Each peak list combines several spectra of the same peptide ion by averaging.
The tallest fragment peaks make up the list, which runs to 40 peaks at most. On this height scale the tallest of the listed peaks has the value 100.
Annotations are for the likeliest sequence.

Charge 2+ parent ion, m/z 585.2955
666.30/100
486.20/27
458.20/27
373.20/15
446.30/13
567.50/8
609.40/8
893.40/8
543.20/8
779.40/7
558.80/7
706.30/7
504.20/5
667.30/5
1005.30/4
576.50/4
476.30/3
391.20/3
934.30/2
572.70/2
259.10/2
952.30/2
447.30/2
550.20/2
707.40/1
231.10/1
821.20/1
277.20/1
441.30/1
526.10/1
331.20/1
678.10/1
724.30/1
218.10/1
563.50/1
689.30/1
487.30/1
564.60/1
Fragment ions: 446.30 (y(4)); 609.40 (y(5)); 666.30 (y(6)); 779.40 (y(7)); 893.40 (y(8)); 391.20 (b(3)); 504.20 (b(4)); 373.20 (b(3)-18); 486.20 (b(4)-18); 543.20 (b(5)-18); 706.30 (b(6)-18); 934.30 (b(8)-18); 1005.30 (b(9)-18); 476.30 (a(4)); 576.50 (precursor-18(2+)); 447.30 (y(4) iso1); 667.30 (y(6) iso1)
Assignment: EFNIGYDIAK - 0.99
Modifications: none
Elemental formula: C54H80N12O17
Theoretical neutral mass: 1168.5764 Da
Intensity explained: 77%
Protein: Heat shock protein 60, mitochondrial (hsp60, Q09864)

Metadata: Biological source: Schizosaccharomyces pombe. Precursor fragmentation: CID. Low-resolution MS/MS; allow 0.5 m/z on fragment masses.